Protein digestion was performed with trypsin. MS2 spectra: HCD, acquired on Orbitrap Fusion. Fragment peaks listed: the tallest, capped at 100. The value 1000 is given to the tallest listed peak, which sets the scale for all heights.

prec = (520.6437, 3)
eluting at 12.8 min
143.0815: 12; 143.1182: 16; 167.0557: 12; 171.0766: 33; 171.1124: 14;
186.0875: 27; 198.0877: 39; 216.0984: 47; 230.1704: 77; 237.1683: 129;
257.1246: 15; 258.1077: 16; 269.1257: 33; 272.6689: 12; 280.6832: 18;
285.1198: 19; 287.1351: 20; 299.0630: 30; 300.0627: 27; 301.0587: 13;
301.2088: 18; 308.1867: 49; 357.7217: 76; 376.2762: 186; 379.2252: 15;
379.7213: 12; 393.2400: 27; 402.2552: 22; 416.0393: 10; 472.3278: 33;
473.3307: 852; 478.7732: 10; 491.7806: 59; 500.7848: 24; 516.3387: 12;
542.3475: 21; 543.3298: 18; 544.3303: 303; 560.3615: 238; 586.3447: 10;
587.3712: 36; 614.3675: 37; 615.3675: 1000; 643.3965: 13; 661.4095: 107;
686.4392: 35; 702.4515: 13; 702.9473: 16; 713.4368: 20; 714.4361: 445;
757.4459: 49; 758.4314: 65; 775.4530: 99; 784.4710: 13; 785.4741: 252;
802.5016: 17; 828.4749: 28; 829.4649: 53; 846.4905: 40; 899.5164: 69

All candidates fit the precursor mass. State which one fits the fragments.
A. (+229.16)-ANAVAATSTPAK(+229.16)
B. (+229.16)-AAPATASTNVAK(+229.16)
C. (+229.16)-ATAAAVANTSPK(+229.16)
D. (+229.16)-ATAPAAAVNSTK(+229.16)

C - (+229.16)-ATAAAVANTSPK(+229.16).

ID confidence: 99%
Peak labels: int AA (143.08), int AV-CO (143.12), int AV (171.11), int AN (186.09), int NT-H2O (198.09), int NT (216.10), cleaved tag (230.17), y2²⁺ (237.17), int ANT-H2O (269.13), y3²⁺ (280.68), int ANT (287.14), b1 (301.21), y1 (376.28), y5-H2O²⁺ (379.23), b2 (402.26), y2 (473.33), a4 (516.34), y3-H2O (542.35), y3-NH3 (543.33), b4 (544.33), y3 (560.36), a5 (587.37), b5 (615.37), y4-H2O (643.40), y4 (661.41), a6 (686.44), b6 (714.44), y5-H2O (757.45), y5-NH3 (758.43), y5 (775.45), b7 (785.47), y6-H2O (828.47), y6-NH3 (829.46), y6 (846.49), b8 (899.52)